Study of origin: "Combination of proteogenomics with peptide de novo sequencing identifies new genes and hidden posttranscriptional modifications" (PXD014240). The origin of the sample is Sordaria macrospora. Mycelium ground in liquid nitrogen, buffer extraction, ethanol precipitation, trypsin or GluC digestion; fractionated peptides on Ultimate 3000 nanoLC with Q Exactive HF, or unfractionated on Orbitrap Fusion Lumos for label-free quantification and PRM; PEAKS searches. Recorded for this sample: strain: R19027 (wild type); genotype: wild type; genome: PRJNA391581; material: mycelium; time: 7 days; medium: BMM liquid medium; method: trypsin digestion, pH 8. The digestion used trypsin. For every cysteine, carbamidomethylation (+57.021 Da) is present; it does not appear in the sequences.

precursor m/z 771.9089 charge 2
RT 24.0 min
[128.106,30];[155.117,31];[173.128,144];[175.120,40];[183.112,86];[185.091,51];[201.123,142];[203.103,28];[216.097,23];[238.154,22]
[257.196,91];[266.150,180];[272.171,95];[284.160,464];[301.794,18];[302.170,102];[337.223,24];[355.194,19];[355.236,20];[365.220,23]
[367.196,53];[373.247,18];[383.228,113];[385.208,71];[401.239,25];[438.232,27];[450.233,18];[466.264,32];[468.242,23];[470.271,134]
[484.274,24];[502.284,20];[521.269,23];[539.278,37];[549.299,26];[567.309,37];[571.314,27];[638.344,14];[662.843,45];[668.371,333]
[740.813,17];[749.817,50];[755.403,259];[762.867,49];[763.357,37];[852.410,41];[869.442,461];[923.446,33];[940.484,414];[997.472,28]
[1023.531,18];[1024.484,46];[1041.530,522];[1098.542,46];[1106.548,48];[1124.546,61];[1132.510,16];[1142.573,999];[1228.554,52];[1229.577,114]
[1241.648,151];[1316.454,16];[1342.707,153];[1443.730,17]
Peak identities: y(1) +R = 175.120, y(2) +P = 272.171, y(4) +PT = 470.271, y(5) +T = 571.314, y(6) +P = 668.371, y(7) +S = 755.403, y(8) +N = 869.442, y(9) +A = 940.484, y(10) +T = 1041.530, y(10)++ = 521.269, y(11) +T = 1142.573, y(12) +V = 1241.648, y(14) +TT = 1443.730, b(2) +VT = 201.123, b(3) +T = 302.170, b(4) +V = 401.239, b(5) +T = 502.284, y(13)-H2O++ = 662.843, b(2)-H2O = 183.112, b(3)-H2O = 284.160, b(4)-H2O = 383.228, b(5)-H2O = 484.274, a(2) = 173.128, a(4) = 373.247, SP internal = 185.091, TT internal = 203.103
Matches:
1) VTTVTTANSPTPTPR - confident
Mods: none
Formula: C65H111N19O24
Bonds covered: 13 of 14
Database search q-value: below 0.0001
Taxon: Sordaria macrospora
Order taken from the database: P12-T13